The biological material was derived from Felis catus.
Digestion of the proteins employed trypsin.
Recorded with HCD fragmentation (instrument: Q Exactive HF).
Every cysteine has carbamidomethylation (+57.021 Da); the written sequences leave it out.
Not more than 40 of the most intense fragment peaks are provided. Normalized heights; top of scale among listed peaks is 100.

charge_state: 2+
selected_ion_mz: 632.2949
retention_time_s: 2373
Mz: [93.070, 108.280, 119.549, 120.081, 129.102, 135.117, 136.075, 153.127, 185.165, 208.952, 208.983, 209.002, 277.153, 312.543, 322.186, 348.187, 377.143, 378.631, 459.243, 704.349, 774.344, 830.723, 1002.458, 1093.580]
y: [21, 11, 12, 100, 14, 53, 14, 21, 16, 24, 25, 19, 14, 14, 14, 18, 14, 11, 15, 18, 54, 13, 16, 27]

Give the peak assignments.
322.186: y2 | 459.243: y3 | 774.344: y6 | 1002.458: y8 | 377.143: b3 | 120.081: imm. F

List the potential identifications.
{"FNDLGEEHFR": "99%"}